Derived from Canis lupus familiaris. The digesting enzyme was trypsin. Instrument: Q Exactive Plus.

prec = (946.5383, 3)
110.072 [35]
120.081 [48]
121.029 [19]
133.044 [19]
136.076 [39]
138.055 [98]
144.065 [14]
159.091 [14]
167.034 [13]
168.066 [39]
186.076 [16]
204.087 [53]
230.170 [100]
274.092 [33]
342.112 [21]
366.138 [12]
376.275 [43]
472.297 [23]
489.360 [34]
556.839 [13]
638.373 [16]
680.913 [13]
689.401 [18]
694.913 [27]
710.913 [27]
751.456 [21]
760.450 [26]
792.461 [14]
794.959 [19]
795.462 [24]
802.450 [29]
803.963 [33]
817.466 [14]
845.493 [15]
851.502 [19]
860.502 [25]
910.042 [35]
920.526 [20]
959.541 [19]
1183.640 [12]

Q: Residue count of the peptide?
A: A total of 20 residues.

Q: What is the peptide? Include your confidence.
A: (tmt)-LEPGK(tmt)EYLIMGLDGATSDLK(tmt) (0.99)

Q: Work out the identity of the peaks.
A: 136.076 -> imm. Y; 230.170 -> tag ion; 376.275 -> y(1); 472.297 -> b(2); 489.360 -> y(2); 556.839 -> b(6)^2+; 638.373 -> b(7)^2+; 694.913 -> b(8)^2+; 751.456 -> b(9)^2+; 792.461 -> y(5); 845.493 -> b(11)^2+; 920.526 -> y(7); 959.541 -> b(13)^2+

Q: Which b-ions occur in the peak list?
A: b2, b6, b7, b8, b9, b11 and b13.

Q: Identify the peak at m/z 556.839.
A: What appears at m/z 556.839 is b(6)^2+, namely the first 6 residues (LEPGKE), charge 2+.

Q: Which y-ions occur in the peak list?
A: y1, y2, y5 and y7.